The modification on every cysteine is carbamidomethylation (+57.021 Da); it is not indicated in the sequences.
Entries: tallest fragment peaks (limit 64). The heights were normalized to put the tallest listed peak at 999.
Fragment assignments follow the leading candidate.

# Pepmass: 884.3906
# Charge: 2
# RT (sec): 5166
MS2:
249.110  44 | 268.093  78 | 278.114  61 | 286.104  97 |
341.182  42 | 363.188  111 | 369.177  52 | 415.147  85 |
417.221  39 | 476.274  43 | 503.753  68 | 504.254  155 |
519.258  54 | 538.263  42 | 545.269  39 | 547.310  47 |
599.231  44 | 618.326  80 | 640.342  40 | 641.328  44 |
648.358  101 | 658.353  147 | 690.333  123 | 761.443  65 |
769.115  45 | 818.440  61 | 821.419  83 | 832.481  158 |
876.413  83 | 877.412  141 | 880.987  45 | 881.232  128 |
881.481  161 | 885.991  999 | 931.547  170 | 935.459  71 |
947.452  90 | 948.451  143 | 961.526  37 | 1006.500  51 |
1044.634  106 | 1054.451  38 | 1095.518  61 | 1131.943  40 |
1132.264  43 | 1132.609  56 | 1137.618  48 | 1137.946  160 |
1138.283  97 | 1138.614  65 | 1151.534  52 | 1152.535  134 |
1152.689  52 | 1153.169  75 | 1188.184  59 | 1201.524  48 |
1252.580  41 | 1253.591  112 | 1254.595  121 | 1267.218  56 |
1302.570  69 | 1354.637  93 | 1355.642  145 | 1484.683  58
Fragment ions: 417.221 -> y4+, 504.254 -> y5+ +S, 690.333 -> y6+ +W, 876.413 -> y7+ +W, 947.452 -> y8+ +A, 1151.534 -> y10+ +GF, 1252.580 -> y11+ +T, 286.104 -> b2+ +[Acetyl]-DQ, 415.147 -> b3+ +E, 268.093 -> b2-H2O+, 599.231 -> b5-H2O+
ID: [Acetyl]-DQETTGFAWWSGNAR
Match confidence: very low
Could also be: none
Neutral mass: 1766.767 Da

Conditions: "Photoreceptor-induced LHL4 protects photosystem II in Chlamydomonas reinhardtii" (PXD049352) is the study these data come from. The sample is from Chlamydomonas reinhardtii. Enzyme: trypsin. Mass spectrometer: Orbitrap Exploris 480.